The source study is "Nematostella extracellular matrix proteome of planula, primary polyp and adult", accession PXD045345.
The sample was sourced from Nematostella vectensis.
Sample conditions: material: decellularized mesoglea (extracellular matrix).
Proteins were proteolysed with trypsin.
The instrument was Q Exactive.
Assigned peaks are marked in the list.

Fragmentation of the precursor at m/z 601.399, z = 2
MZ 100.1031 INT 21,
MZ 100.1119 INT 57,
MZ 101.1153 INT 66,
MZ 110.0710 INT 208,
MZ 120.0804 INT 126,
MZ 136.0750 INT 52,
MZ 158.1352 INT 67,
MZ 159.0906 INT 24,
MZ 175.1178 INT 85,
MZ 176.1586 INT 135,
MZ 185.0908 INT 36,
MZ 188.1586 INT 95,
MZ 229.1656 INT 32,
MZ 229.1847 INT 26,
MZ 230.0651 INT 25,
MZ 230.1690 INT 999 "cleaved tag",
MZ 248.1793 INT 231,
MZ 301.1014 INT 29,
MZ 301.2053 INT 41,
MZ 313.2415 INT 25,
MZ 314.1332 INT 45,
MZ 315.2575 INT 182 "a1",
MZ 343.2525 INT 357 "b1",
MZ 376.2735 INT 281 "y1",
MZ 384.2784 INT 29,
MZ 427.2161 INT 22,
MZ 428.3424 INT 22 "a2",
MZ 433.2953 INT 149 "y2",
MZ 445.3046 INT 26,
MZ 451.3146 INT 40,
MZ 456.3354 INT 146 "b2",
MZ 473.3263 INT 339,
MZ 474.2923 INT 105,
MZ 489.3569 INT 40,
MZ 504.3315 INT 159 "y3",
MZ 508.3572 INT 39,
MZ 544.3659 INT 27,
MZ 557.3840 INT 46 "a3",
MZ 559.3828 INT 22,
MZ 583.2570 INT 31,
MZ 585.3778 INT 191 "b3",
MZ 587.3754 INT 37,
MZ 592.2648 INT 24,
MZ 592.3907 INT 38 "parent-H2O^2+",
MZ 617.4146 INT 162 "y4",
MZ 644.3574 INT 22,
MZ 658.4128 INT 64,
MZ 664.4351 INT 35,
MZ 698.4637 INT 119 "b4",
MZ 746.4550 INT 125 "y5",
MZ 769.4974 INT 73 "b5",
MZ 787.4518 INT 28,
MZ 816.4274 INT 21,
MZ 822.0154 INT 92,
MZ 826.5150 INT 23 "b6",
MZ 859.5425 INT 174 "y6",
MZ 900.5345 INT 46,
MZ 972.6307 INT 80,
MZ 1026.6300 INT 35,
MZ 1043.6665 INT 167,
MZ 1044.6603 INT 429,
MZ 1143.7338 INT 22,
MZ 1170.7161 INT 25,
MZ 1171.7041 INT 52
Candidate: (+229.16)-LLELAGK(+229.16) - near certain
Mods: a TMT 6/10/11-plex tag on the N-terminus and a TMT 6/10/11-plex tag on K7
Calculated monoisotopic mass: 1200.7848 Da
Share of listed intensity explained: 49%
Cleavages seen: 6 of 6
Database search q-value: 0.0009
Source protein: UBR-type domain-containing protein (NEMVEDRAFT_v1g164322, A7RYW6)
Location: 857-863
Species: Nematostella vectensis
Observed mass: 1200.783 Da
Order not shown by the fragments: none